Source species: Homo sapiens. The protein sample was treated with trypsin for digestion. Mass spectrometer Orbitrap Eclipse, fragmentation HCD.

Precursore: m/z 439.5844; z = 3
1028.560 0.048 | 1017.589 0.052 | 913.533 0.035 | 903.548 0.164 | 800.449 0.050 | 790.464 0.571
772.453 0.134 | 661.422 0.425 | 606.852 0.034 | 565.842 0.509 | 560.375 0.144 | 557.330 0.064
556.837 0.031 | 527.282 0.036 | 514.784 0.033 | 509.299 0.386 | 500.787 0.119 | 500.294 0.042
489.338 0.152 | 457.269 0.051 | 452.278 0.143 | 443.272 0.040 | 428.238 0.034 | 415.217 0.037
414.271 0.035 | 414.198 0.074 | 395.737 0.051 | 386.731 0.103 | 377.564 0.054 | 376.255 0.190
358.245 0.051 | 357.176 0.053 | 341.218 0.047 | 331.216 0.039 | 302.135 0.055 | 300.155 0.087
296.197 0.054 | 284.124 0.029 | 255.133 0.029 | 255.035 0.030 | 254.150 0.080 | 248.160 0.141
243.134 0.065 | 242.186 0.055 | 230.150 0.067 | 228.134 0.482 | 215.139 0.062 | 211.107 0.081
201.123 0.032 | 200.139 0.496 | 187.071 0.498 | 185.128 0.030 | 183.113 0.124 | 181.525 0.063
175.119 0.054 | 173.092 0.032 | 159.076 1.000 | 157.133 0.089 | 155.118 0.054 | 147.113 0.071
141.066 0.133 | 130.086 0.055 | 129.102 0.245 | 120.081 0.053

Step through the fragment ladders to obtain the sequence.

The precursor appears at m/z 439.5844 with charge 3+; its neutral mass is 1315.731 Da.

y series from the C-terminal end, starting value H2O + H+ (19.018):
y1 147.113: +128.095 = K
y2 248.160: +101.047 = T
y3 376.255: +128.095 = K
y4 489.338: +113.083 = L/I
y5 560.375: +71.037 = A
y6 661.422: +101.047 = T
y7 790.464: +129.042 = E
y8 903.548: +113.084 = L/I
y9 1017.589: +114.041 = N
Last y ion to MH+: 299.15 = a gap that may be L/I + W (this step gives no order)

We read the b series from the N-terminus, starting from a proton (1.007):
b? 187.071: +186.064 = a gap that may be W, or A + D, or E + G (this step gives no order)
b? 300.155: +113.084 = L/I
b? 414.198: +114.043 = N
b? 527.282: +113.084 = L/I

These singly charged ions give only part of the sequence: {186.064}LNLETALKTK. I and L are not distinguished.

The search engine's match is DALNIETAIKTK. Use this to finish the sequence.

Gap 186.064 -> DA (186.064)
Peptide mass: 1315.735 Da (calculated).

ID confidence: 99%
Explained peaks:
129.102,y1-H2O
130.086,y1-NH3
147.113,y1
157.133,AL-CO internal
159.076,a2
173.092,TA internal
185.128,AL internal
187.071,b2
200.139,LN-CO internal
215.139,IE-CO internal
228.134,LN internal
230.150,y2-H2O
242.186,IK internal
243.134,IE internal
248.160,y2
284.124,ETA-H2O internal
300.155,b3
302.135,ETA internal
331.216,y6^2
341.218,LNI internal
357.176,NIE internal
358.245,y3-H2O
376.255,y3
377.564,y10^3
386.731,y7-H2O^2
395.737,y7^2
414.198,b4
414.271,TAIK internal
415.217,IETA internal
443.272,y8-H2O^2
452.278,y8^2
489.338,y4
500.294,y9-H2O^2
500.787,y9-NH3^2
509.299,y9^2
527.282,b5
556.837,y10-H2O^2
557.330,y10-NH3^2
560.375,y5
565.842,y10^2
661.422,y6
772.453,y7-H2O
790.464,y7
903.548,y8
1017.589,y9